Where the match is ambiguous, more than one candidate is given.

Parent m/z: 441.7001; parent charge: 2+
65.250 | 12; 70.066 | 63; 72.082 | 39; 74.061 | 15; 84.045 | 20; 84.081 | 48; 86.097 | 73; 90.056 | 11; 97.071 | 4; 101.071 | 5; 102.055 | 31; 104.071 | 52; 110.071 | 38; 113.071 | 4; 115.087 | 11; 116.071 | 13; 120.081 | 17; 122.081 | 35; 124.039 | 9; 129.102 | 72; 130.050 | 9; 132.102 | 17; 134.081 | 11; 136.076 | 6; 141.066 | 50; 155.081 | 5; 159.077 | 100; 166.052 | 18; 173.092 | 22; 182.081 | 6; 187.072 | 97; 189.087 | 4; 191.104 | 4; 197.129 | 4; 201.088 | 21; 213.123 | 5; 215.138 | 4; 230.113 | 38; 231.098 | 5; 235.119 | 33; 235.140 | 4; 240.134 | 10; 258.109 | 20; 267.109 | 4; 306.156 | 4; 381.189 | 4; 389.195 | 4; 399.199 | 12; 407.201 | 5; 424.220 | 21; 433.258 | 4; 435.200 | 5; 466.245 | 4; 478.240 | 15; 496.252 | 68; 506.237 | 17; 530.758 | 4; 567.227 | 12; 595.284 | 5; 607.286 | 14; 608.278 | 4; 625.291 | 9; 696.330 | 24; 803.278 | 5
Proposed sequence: GEAEPHATA, probability 0.99
Matched intensity: 51%
Source protein: Zinc finger and BTB domain-containing protein 18 (ZBTB18, Q99592)
Residues: 199-207
Protein's organism: Homo sapiens
Residues whose order the peaks leave open: G1-E2, H6-A7
Assigned peaks: 70.066 (immonium P), 74.061 (immonium T), 84.045 (immonium E-H2O), 90.056 (y(1)), 102.055 (immonium E), 110.071 (immonium H), 159.077 (a(2)), 173.092 (y(2)-H2O), 187.072 (b(2)), 191.104 (y(2)), 201.088 (internal-EA), 230.113 (a(3)), 235.119 (internal-PH), 258.109 (b(3)), 306.156 (internal-PHA), 381.189 (y(4)-H2O), 399.199 (y(4)), 407.201 (internal-PHAT), 435.200 (internal-AEPH), 478.240 (y(5)-H2O), 496.252 (y(5)), 607.286 (y(6)-H2O), 625.291 (y(6)), 696.330 (y(7))

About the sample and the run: Species: Homo sapiens. No protease step here; the peptides were measured undigested. Instrument: Q Exactive, HCD.